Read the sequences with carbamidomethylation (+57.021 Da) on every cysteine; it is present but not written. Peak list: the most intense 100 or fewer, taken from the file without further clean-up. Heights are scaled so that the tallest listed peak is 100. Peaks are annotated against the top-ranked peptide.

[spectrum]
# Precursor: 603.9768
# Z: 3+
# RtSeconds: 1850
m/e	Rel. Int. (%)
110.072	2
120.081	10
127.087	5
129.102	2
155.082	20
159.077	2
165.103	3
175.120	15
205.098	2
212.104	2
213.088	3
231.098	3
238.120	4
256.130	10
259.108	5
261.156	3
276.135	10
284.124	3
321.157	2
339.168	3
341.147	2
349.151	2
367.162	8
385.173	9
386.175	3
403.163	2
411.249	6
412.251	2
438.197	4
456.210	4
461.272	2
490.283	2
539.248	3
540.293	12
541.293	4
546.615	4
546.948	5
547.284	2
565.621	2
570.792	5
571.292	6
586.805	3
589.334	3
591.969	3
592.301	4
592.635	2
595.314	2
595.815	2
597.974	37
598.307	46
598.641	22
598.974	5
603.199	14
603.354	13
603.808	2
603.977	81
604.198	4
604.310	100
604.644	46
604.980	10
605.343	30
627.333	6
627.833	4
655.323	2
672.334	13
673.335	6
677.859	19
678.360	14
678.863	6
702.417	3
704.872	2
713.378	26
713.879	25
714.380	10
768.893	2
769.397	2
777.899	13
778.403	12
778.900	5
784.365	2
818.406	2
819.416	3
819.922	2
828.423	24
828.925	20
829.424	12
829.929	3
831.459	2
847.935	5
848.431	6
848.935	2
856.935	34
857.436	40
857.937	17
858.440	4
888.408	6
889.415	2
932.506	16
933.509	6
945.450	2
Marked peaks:
175.120: y1 +R
411.249: y3 +VH
540.293: y4 +E
655.323: y5 +D
784.365: y6 +E
570.792: y9 2+ +SIR
627.333: y10 2+ +I
677.859: y11 2+ +T
713.378: y12 2+ +A
777.899: y13 2+ +E
828.423: y14 2+ +T
856.935: y15 2+ +G
155.082: b2 +PG
256.130: b3 +T
385.173: b4 +E
456.210: b5 +A
818.406: b15 2+
704.872: y12-NH3 2+
768.893: y13-H2O 2+
819.416: y14-H2O 2+
847.935: y15-H2O 2+
238.120: b3-H2O
367.162: b4-H2O
438.197: b5-H2O
539.248: b6-H2O
127.087: a2
597.974: p-H2O 3+
598.307: p-NH3 3+
603.977: p 3+
159.077: internal GT
213.088: internal TE-H2O
231.098: internal TE
110.072: H immonium
386.175: b4 isotope
412.251: y3 isotope
541.293: y4 isotope
571.292: y9 2+ isotope
598.641: p-NH3 3+ isotope
598.974: p-NH3 3+ 2nd isotope
604.310: p 3+ isotope
604.644: p 3+ 2nd isotope
604.980: p 3+ 3rd isotope
627.833: y10 2+ isotope
678.360: y11 2+ isotope
678.863: y11 2+ 2nd isotope
713.879: y12 2+ isotope
714.380: y12 2+ 2nd isotope
769.397: y13-H2O 2+ isotope
778.403: y13 2+ isotope
778.900: y13 2+ 2nd isotope
819.922: y14-H2O 2+ isotope
828.925: y14 2+ isotope
829.424: y14 2+ 2nd isotope
829.929: y14 2+ 3rd isotope
848.431: y15-H2O 2+ isotope
848.935: y15-H2O 2+ 2nd isotope
857.436: y15 2+ isotope
857.937: y15 2+ 2nd isotope
858.440: y15 2+ 3rd isotope
Peptide call: PGTEATISIREDEVHR [very high, 99%]
Modifications: none
Elemental formula: C75H124N24O28
Monoisotopic mass: 1808.9017 Da
Matched intensity: 80%
Source protein: Epithelial sodium channel subunit delta (SCNN1D, P51172)
Position in protein: 511-526
Taxon: Homo sapiens
Order not fixed by the main ion series: S8-R10, V14-H15

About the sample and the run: This sample is of Homo sapiens origin. Cleavage enzyme: trypsin. Fragmentation method: HCD.